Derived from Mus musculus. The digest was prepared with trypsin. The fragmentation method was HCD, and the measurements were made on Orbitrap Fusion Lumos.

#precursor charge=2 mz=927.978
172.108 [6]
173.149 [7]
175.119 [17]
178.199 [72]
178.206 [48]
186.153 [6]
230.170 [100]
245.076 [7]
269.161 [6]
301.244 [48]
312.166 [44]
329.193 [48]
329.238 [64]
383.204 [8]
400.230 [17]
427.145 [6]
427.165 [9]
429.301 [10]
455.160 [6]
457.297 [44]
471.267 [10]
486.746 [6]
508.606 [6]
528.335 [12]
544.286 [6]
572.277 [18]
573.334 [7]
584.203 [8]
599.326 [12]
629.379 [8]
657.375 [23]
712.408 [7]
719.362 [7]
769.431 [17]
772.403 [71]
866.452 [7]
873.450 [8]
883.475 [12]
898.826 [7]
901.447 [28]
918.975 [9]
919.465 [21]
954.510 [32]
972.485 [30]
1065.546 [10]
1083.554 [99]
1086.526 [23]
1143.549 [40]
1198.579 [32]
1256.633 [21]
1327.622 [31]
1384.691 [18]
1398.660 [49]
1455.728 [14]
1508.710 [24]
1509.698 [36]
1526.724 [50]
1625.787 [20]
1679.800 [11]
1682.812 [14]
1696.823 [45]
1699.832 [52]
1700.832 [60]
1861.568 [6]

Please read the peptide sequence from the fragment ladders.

The 2+ precursor ion, m/z 927.978, has neutral mass 1853.941 Da.

The y series goes from the C-terminus, and its starting value is water plus a proton (19.018):
y1 175.119: +156.101 = R
y3 329.193: +154.074 = perhaps G + P (order unknown)
y4 400.230: +71.037 = A
y5 471.267: +71.037 = A
y6 599.326: +128.059 = Q
y7 712.408: +113.082 = L/I
y8 769.431: +57.023 = G
y9 883.475: +114.044 = N
y10 954.510: +71.035 = A
y11 1083.554: +129.044 = E
y12 1198.579: +115.025 = D
y13 1327.622: +129.043 = E
y14 1398.660: +71.038 = A
y15 1526.724: +128.064 = Q
From the last y ion to the intact peptide (MH+): 328.22 = V with the terminal +229.16

The b series is read from the N-terminus and starts from a proton (1.007):
b1 329.238: +328.231 = V with the terminal +229.16
b2 457.297: +128.059 = Q
b3 528.335: +71.038 = A
b4 657.375: +129.040 = E
b5 772.403: +115.028 = D
b6 901.447: +129.044 = E
b7 972.485: +71.038 = A
b8 1086.526: +114.041 = N
b9 1143.549: +57.023 = G
b10 1256.633: +113.084 = L/I
b11 1384.691: +128.058 = Q
b12 1455.728: +71.037 = A

Partial sequence: (+229.16)-VQAEDEANGLQAA<gap 154.074>R. Mass does not tell L from I, so L stands for either.

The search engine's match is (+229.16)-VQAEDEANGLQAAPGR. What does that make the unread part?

154.074 Da is PG, whose residues add up to 154.074.
Calculated mass 1853.943 Da; observed 1853.941 Da.

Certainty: near certain, 99%
Fragment annotation: 175.119 is y1 | 230.170 is whole tag | 245.076 is int ED | 301.244 is a1 | 312.166 is y3-NH3 | 329.193 is y3 | 329.238 is b1 | 383.204 is y4-NH3 | 400.230 is y4 | 429.301 is a2 | 457.297 is b2 | 471.267 is y5 | 528.335 is b3 | 599.326 is y6 | 629.379 is a4 | 657.375 is b4 | 712.408 is y7 | 769.431 is y8 | 772.403 is b5 | 866.452 is y9-NH3 | 873.450 is a6 | 883.475 is y9 | 901.447 is b6 | 918.975 is prec-H2O++ | 919.465 is prec-NH3++ | 954.510 is y10 | 972.485 is b7 | 1065.546 is y11-H2O | 1083.554 is y11 | 1086.526 is b8 | 1143.549 is b9 | 1198.579 is y12 | 1256.633 is b10 | 1327.622 is y13 | 1384.691 is b11 | 1398.660 is y14 | 1455.728 is b12 | 1508.710 is y15-H2O | 1509.698 is y15-NH3 | 1526.724 is y15